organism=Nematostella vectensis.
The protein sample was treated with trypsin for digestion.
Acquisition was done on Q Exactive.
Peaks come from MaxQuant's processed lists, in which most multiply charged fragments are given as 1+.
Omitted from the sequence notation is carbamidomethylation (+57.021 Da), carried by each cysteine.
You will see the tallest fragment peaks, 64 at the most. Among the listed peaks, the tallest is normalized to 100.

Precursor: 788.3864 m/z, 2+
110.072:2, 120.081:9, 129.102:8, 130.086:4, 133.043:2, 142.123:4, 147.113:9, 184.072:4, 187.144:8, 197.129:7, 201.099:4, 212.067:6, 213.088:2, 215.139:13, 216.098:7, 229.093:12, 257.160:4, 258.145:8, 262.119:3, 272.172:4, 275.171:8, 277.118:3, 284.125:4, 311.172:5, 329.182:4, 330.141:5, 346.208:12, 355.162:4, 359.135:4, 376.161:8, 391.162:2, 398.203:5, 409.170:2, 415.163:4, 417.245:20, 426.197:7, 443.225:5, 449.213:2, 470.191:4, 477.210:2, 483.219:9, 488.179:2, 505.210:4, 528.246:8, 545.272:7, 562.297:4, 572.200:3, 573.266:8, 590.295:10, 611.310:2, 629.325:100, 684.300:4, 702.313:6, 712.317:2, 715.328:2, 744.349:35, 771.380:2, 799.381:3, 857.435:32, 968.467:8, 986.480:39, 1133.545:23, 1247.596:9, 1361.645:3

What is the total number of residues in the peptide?
Peptide length = 14 residues.

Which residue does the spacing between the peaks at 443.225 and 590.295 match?
It works out to 147.070, which fits phenylalanine (F) (residue mass 147.068).

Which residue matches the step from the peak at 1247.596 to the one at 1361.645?
The separation is 114.049, consistent with asparagine (N) at residue mass 114.043.

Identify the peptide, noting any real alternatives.
- LTNNFEIDPDAAQK | 99%

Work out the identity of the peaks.
immonium F 120.08, y(1)-H2O 129.10, y(1)-NH3 130.09, y(1) 147.11, a(2) 187.14, b(2)-H2O 197.13, NN-CO internal 201.10, DP internal 213.09, b(2) 215.14, TN internal 216.10, NN internal 229.09, y(2)-H2O 257.16, y(2)-NH3 258.15, NF internal 262.12, y(2) 275.17, FE internal 277.12, PDA internal 284.13, b(3)-H2O 311.17, b(3) 329.18, TNN internal 330.14, y(3) 346.21, PDAA internal 355.16, NNF internal 376.16, NFE internal 391.16, y(4) 417.25, b(4)-NH3 426.20, b(4) 443.23, TNNF internal 477.21, PDAAQ internal 483.22, a(5) 562.30, b(5)-NH3 573.27, b(5) 590.30, y(6)-H2O 611.31, y(6) 629.33, b(6)-NH3 702.31, y(7) 744.35, y(8) 857.44, y(9)-H2O 968.47, y(9) 986.48, y(10) 1133.55, y(11) 1247.60, y(12) 1361.65

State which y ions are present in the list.
y1, y2, y3, y4, y6, y7, y8, y9, y10, y11 and y12.

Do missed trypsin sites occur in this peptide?
None.